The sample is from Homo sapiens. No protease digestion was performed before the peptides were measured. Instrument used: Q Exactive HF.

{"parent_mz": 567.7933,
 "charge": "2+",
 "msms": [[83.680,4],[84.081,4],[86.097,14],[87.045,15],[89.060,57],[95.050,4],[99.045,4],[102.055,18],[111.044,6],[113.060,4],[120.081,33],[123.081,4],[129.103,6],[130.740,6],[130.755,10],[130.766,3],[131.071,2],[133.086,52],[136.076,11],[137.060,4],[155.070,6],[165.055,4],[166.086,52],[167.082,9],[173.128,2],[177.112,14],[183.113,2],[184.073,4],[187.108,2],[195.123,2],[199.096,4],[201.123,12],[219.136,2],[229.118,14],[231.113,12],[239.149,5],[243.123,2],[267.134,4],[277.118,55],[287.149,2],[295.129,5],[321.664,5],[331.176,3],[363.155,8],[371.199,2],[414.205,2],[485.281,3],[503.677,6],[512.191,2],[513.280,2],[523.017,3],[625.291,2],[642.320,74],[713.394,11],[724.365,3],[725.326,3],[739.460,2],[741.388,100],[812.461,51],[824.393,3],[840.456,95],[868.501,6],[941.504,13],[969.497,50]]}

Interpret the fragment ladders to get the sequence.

The precursor ion at m/z 567.7933 carries charge 2+, so its neutral mass is 1133.572 Da.

Series: b; read from: N-terminus; start: a proton (1.007):
b 414.205: +413.198 = a gap, left open
b 513.280: +99.075 = V
b 642.320: +129.040 = E
b 741.388: +99.068 = V
b 840.456: +99.068 = V
b 969.497: +129.041 = E
The last b ion falls 147.07 short of MH+ minus water, which corresponds to F

So far the sequence reads [413.198 Da]VEVVEF, with masses in place of the unread parts.

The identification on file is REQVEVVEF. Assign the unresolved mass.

413.198 Da is REQ, whose residues add up to 413.202.
Total: 1133.572 Da calculated, 1133.572 Da from the precursor.

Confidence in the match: very strong, 99%
Marked peaks:
b6: 741.388
b7: 840.456
b5: 642.320
y2-H2O: 277.118
y1: 166.086
a7: 812.461
b8: 969.497
imm(F): 120.081
imm(E): 102.055
int VE: 229.118
a8: 941.504
int VE-CO: 201.123
a6: 713.394
b5++: 321.664
y2: 295.129
b6-NH3: 724.365
a4: 485.281
b6++: 371.199
b4: 513.280
b3: 414.205
b5-NH3: 625.291